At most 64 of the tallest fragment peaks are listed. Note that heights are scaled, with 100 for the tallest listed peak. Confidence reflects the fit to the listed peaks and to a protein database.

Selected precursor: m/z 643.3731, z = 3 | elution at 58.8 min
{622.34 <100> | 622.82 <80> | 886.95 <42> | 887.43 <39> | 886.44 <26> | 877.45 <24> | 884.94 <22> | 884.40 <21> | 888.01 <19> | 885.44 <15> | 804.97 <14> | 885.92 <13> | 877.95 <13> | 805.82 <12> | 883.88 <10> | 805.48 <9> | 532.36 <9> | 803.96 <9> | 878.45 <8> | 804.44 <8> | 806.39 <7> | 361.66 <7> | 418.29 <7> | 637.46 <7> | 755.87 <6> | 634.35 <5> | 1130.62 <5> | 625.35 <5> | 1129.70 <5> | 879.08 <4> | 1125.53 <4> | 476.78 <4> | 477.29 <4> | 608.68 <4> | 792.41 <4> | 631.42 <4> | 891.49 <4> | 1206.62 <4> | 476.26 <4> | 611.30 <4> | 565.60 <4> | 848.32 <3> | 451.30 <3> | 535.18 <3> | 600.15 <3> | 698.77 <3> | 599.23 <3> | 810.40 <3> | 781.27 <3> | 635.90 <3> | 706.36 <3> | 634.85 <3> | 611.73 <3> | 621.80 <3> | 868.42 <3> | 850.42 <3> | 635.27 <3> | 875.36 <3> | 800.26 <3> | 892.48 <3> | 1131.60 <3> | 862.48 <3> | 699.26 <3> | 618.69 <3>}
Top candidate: [+304.2071]-INPYVLSDK[+304.2071]DR (high, 90%)
Monoisotopic mass: 1927.1024 Da
Precursor mass error: -2.6 ppm
Backbone bonds with an ion: 6 of 10
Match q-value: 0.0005
Protein: Leucyl-cystinyl aminopeptidase (LNPEP, Q9UIQ6)
Protein positions: 718-728
Residues the ladder does not order: P3-Y4, L6-D8, K9-D10
Ions assigned:
755.87	y(10)++
418.29	b(1)
532.36	b(2)
792.41	b(4)
891.49	b(5)
1206.62	b(8)
877.45	b(10)++
892.48	b(5) iso1

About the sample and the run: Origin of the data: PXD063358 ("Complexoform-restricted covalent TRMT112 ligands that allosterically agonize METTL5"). The sample under study is from Homo sapiens. Experimental condition: strain: Ramos; material: cells; extract: streptavidin enrichment of probe-labelled proteins (protein-directed ABPP); method: TMT multiplex, MS3, Orbitrap; multiplexed conditions: DMSO or competitors FWG-1A, FWG-1B, FWG-2A, FWG-2B (50 µM, 3 h) followed by alkyne probes FWG-3A, FWG-3B, FWG-4A, FWG-4B (10 µM, 1 h); fraction: 09. The digest was prepared with trypsin. Fragmentation used: CID. Expect fragment mass errors of up to 0.5 m/z.